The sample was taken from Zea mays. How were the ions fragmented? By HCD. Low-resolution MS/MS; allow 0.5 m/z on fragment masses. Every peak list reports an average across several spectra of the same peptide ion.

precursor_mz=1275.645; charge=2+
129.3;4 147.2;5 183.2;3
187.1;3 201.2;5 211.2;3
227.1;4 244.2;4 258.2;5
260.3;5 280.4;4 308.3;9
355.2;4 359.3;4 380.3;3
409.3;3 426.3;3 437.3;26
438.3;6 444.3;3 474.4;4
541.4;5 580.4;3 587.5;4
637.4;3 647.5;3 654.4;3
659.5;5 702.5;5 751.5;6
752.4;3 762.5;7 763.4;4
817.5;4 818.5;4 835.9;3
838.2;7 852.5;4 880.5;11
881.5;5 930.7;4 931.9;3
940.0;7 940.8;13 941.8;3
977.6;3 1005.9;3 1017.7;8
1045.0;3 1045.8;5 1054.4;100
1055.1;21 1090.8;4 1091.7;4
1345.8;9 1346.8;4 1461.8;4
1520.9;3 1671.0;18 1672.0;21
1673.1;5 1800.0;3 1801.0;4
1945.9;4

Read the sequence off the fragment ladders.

A neutral mass of 2549.275 Da follows from the precursor at m/z 1275.645 with charge 2+.

The y series is read from the C-terminus and starts from water plus a proton (19.018):
y1 147.2: +128.2 = K/Q
y2 260.3: +113.1 = L/I
y3 359.3: +99.0 = V
y4 474.4: +115.1 = D
y5 587.5: +113.1 = L/I
y6 702.5: +115.0 = D
y7 817.5: +115.0 = D
y8 930.7: +113.2 = L/I
y9 1017.7: +87.0 = S
y ion 1345.8: +328.1 = a stretch that the mass alone does not identify
y ion 1671.0: +325.2 = a stretch that the mass alone does not identify
y ion 1800.0: +129.0 = E
End of the y ladder to MH+: 750.3 = a stretch that the mass alone does not identify

The b ladder begins at 1.007 (a proton) and is read from the N-terminus:
b ion 187.1: +186.1 = possibly W, or A + D, or E + G, or S + V
b ion 244.2: +57.1 = G
b ion 444.3: +200.1 = possibly A + E, or C + P, or L/I + S, or T + V
b ion 541.4: +97.1 = P
b ion 751.5: +210.1 = possibly L/I + P
b ion 880.5: +129.0 = E
b ion 977.6: +97.1 = P
b ion 1090.8: +113.2 = L/I

b 1090.8 plus y 1345.8 differs from the neutral mass plus two protons by 114.7 = D

Sequence with mass gaps: <186.1>G<200.1>P<210.1>EPLD<328.1>SLDDLDVL(K/Q). Mass does not tell L from I, so L stands for either.

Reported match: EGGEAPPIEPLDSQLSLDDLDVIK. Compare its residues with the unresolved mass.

The gap of 186.1 is EG, calculated 186.064.
The gap of 200.1 is EA, calculated 200.080.
The gap of 210.1 is PI, calculated 210.137.
The gap of 328.1 is SQL, calculated 328.175.
Calculated mass 2549.275 Da; observed 2549.275 Da.

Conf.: confident
What each peak is: 147.2: y1; 187.1: b2; 227.1: b3-NH3; 244.2: b3; 260.3: y2; 355.2: b4-H2O; 359.3: y3; 426.3: b5-H2O; 444.3: b5; 474.4: y4; 541.4: b6; 587.5: y5; 702.5: y6; 751.5: b8; 752.4: b8+i; 817.5: y7; 852.5: a9; 880.5: b9; 881.5: b9+i; 930.7: y8; 977.6: b10; 1005.9: y18²⁺; 1017.7: y9; 1054.4: y19²⁺; 1090.8: b11; 1091.7: b11+i; 1345.8: y12; 1346.8: y12+i; 1671.0: y15; 1672.0: y15+i; 1800.0: y16; 1801.0: y16+i; 1945.9: b19-H2O